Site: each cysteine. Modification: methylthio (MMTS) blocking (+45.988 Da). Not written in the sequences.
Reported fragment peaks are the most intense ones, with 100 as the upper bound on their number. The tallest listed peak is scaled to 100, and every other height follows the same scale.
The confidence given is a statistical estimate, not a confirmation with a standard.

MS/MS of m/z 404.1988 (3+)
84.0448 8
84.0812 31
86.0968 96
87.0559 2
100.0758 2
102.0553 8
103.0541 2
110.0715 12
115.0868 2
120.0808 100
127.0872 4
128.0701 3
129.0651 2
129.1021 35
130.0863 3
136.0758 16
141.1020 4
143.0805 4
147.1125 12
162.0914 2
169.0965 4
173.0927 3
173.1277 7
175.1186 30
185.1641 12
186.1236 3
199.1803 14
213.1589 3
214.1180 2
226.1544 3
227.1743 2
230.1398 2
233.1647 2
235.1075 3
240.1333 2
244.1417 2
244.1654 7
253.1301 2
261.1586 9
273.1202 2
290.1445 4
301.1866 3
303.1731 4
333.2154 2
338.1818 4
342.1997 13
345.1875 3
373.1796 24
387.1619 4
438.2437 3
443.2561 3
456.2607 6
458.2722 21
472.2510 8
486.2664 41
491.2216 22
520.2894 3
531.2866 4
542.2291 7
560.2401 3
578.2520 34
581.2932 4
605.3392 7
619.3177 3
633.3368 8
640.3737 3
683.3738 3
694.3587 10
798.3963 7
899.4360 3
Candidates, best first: {"SRELFSSNDR": 0.99}
PTMs: none; Precursor error: +0.6 ppm; Intensity explained: 59%; Cleavages seen: 7 of 9; From protein: NADPH--cytochrome P450 reductase (NCP1, P16603); Residues: 276-285; Taxon: Saccharomyces cerevisiae; Measured neutral mass: 1209.575 Da; Residues the ladder does not order: S1-R2, S7-N8
Fragment annotation:
84.0448,E-H2O immonium
86.0968,L/I immonium
87.0559,N immonium
102.0553,E immonium
120.0808,F immonium
175.1186,y1
233.1647,int(LF-CO)
235.1075,int(FS)
244.1417,b2
261.1586,int(LF)
273.1202,y2-NH3
290.1445,y2
345.1875,a3
373.1796,b3
387.1619,y3-NH3
458.2722,a4
486.2664,b4
491.2216,y4
560.2401,y5-H2O
578.2520,y5
605.3392,a5
633.3368,b5

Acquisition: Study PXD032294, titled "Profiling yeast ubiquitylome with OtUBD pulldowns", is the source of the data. Taxon: Saccharomyces cerevisiae. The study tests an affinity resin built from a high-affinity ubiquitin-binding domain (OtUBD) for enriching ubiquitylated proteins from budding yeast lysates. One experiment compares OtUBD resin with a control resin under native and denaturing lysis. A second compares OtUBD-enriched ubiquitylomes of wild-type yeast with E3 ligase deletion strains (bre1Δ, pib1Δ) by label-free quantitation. Sample details: material: whole cell lysate, affinity pulldown eluate; medium: YPD; time: mid-exponential phase. The enzyme used for digestion was trypsin. The data come from Q Exactive.